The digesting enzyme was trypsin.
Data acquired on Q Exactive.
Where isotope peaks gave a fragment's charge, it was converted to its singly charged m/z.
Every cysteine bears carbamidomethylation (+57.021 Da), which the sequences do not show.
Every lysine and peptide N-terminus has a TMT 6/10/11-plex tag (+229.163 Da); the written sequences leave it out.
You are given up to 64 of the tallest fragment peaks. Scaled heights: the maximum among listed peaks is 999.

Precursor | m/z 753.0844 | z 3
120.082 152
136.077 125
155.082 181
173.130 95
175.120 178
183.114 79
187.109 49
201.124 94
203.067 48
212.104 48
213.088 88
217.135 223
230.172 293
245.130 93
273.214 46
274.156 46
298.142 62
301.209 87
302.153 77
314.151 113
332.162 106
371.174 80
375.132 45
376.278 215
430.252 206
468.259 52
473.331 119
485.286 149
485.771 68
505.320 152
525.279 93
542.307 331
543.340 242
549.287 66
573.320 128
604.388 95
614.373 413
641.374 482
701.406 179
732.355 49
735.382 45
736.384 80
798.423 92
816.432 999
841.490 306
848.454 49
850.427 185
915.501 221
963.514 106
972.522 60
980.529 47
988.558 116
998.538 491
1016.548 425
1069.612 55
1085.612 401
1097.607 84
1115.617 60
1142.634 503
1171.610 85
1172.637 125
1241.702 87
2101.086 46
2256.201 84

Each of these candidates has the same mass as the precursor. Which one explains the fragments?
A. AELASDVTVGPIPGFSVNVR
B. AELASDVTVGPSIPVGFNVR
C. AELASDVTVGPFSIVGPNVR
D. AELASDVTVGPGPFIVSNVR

Option C, AELASDVTVGPFSIVGPNVR. Match counts for b and y ions: 15 for A, 15 for B, 19 for C and 15 for D.

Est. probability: 0.99
Fragment annotation: 175.120 y_1; 485.286 y_4; 542.307 y_5; 641.374 y_6; 841.490 y_8; 988.558 y_9; 1085.612 y_10; 1142.634 y_11; 1241.702 y_12; 301.209 b_1; 430.252 b_2; 543.340 b_3; 614.373 b_4; 701.406 b_5; 816.432 b_6; 915.501 b_7; 1016.548 b_8; 1115.617 b_9; 1172.637 b_10; 468.259 y_4-NH3; 525.279 y_5-NH3; 798.423 b_6-H2O; 998.538 b_8-H2O; 1097.607 b_9-H2O; 273.214 a_1; 155.082 internal-GP; 173.130 internal-VT-CO; 183.114 internal-VT-H2O; 201.124 internal-VT; 203.067 internal-SD; 212.104 internal-PN; 217.135 internal-PF-CO; 245.130 internal-PF; 302.153 internal-GPF; 314.151 internal-PFS-H2O; 332.162 internal-PFS; 120.082 Imm-F; 230.172 whole tag